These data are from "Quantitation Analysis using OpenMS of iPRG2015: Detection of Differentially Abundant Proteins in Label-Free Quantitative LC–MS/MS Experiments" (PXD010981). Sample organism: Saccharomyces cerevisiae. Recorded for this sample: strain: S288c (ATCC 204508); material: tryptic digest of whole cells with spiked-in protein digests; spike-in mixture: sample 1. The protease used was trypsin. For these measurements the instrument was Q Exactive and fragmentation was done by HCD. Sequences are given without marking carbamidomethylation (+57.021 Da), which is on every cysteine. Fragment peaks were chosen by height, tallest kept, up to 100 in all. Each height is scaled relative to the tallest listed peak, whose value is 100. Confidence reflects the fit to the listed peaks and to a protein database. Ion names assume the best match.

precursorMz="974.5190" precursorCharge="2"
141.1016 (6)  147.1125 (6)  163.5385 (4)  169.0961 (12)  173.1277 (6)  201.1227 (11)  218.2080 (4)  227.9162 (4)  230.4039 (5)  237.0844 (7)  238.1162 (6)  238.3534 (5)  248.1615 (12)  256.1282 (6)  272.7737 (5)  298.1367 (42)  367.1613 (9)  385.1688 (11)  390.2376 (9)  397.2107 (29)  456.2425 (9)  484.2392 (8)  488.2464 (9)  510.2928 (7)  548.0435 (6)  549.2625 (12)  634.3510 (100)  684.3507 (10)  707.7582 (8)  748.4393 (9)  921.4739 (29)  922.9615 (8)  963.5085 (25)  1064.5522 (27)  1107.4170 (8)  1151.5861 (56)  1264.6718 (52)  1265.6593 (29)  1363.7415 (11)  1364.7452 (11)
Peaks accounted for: 634.3510 (y6+); 1151.5861 (y11+); 1264.6718 (y12+); 298.1367 (int. PAE); 1064.5522 (y10+); 963.5085 (y9+); 169.0961 (int. PA); 1364.7452 (y13+ isotope); 1363.7415 (y13+); 385.1688 (int. SPAE); 201.1227 (b2+); 684.3507 (b7+); 390.2376 (y4+); 456.2425 (b5+); 488.2464 (int. PFSGV); 510.2928 (int. PAEVL); 147.1125 (y1+); 173.1277 (a2+); 256.1282 (int. SPA); 238.1162 (int. SPA-H2O); 141.1016 (int. PA-CO)
Proposed sequence: ISSPAEVLSTSEIPFSGVK
Confidence: secure
Mods: none | Chemical formula: C87H142N20O30 | Theoretical neutral mass: 1947.0201 Da | Mass error: +1.7 ppm | Matched intensity: 68% | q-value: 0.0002 | From protein: Homoaconitase, mitochondrial (LYS4, P49367) | Protein's organism: Saccharomyces cerevisiae